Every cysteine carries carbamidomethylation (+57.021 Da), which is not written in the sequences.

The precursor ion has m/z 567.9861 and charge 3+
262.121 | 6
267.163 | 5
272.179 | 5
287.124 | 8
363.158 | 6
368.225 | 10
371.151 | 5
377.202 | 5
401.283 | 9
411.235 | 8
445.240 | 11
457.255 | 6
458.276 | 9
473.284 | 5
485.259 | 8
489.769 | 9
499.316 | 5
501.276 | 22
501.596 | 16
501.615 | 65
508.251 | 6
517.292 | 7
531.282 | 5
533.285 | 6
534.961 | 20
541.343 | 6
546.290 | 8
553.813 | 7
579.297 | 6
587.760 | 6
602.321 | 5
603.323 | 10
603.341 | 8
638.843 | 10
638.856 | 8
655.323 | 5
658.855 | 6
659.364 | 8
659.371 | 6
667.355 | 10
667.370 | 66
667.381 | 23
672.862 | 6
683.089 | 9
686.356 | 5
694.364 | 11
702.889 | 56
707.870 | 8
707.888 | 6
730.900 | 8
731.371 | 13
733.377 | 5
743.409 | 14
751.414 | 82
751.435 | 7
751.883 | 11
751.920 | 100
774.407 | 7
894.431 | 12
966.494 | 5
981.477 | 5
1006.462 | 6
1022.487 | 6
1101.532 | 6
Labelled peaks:
m/z 401.28: y3
m/z 553.81: y9^2
m/z 603.34: y10^2
m/z 638.86: y11^2
m/z 667.37: y12^2
m/z 702.89: y13^2
m/z 751.41: y14^2
m/z 501.28: y14^3
m/z 534.96: y15^3
m/z 707.87: b14^2
m/z 658.86: y12-NH3^2
m/z 694.36: y13-NH3^2
m/z 751.92: y14^2+i
Proposed peptides:
1. VTPAGAVEARPHDLIR: 99%
Calculated mass: 1700.9322 Da; Error: +2.5 ppm; Share of listed intensity explained: 47%; Bonds covered: 9 of 15; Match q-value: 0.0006; Protein match: Inosine-5'-monophosphate dehydrogenase (NEF87_001438, A0ABY6HPA0); Protein positions: 494-509; Neutral mass: 1700.936 Da; Order taken from the database: E8-D13, I15-R16

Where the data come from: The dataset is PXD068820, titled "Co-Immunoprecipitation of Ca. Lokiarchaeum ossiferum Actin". Species: Candidatus Lokiarchaeum ossiferum. Sample conditions: material: formaldehyde-crosslinked cell lysate; treatment: anti-Lokiactin antibody pull-down; extract: immunoprecipitation, on-bead digest. The peptides result from digestion with trypsin. Instrument for these spectra: timsTOF HT.